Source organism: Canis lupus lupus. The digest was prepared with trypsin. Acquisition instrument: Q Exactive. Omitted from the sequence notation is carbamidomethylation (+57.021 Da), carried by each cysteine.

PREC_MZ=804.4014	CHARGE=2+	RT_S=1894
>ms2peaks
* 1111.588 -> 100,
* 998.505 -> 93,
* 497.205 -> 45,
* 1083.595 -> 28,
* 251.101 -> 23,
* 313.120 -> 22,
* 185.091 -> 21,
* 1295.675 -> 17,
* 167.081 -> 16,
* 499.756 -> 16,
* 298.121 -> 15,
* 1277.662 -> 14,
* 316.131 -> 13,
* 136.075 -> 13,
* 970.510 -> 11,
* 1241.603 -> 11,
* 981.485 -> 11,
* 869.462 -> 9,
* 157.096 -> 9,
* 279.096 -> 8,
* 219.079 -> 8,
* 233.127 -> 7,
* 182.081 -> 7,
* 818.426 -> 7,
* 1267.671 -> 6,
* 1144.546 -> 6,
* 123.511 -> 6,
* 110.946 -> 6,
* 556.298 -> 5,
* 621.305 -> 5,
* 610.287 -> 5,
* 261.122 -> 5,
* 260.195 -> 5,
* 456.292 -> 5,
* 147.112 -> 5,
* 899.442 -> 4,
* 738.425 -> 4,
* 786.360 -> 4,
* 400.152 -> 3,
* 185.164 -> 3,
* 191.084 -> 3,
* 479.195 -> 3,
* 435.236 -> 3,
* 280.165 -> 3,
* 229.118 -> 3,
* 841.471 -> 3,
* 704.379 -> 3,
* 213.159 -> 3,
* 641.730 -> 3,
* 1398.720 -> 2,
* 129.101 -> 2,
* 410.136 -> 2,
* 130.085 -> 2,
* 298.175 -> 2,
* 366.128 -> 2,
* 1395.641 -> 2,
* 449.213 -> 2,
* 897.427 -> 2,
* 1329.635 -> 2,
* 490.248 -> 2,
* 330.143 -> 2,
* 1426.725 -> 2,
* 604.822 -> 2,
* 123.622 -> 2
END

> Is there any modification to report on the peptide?
No modification to report.

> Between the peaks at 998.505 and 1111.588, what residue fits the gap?
gap=113.083; residue=leucine or isoleucine (L/I); residue mass=113.084

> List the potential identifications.
VLSRPNAMELPSMY
Reliability: 0.99

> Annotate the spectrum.
136.075 (imm(Y)), 157.096 (internal PS-CO), 167.081 (internal PS-H2O), 182.081 (y1), 185.091 (internal PS), 185.164 (a2), 191.084 (internal SM-CO), 213.159 (b2), 219.079 (internal SM), 280.165 (internal LPS-H2O), 298.121 (internal PSM-H2O), 298.175 (internal LPS), 313.120 (y2), 316.131 (internal PSM), 400.152 (y3), 435.236 (b8++), 456.292 (b4), 479.195 (y4-H2O), 497.205 (y4), 499.756 (b9++), 556.298 (b10++), 604.822 (b11++), 610.287 (y5), 738.425 (b7), 841.471 (a8), 869.462 (b8), 970.510 (a9), 981.485 (b9-NH3), 998.505 (b9), 1083.595 (a10), 1111.588 (b10), 1267.671 (a12), 1277.662 (b12-H2O), 1295.675 (b12), 1395.641 (y12), 1398.720 (a13), 1426.725 (b13)

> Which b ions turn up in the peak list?
b2, b4, b7, b8, b9, b10, b11, b12 and b13.